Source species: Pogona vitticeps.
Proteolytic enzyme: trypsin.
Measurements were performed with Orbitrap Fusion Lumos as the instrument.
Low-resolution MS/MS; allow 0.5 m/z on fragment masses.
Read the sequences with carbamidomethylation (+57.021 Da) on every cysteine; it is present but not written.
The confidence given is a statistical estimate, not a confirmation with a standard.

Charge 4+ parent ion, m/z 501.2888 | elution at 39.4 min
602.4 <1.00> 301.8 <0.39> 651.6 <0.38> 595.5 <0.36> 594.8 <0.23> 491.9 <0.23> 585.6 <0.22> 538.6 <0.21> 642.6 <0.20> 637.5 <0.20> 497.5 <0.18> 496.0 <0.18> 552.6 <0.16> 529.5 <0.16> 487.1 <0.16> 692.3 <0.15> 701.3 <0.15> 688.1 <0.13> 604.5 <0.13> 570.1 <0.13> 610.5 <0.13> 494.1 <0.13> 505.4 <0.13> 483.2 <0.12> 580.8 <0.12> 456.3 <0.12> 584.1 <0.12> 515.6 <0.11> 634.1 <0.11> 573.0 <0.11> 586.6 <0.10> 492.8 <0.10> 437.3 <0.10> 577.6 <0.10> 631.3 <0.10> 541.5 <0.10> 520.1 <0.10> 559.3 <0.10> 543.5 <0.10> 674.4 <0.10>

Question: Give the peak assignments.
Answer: 602.4 = y5, 301.8 = y5²⁺, 651.6 = b13²⁺, 594.8 = b12²⁺, 538.6 = b11²⁺, 692.3 = b7, 701.3 = y6 or b14²⁺, 505.4 = y4, 437.3 = b4, 543.5 = y10²⁺

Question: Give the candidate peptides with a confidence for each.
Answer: {"TPHTPGTPKSAILVPTEKK": "99%"}

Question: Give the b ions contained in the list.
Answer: b4, b7, b11, b12 and b13.

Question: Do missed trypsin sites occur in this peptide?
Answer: Number missed: 2, directly after K9 and K18.

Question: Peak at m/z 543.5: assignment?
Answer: The ion observed at m/z 543.5 is y10²⁺. It represents the last 10 residues (SAILVPTEKK), charge 2+.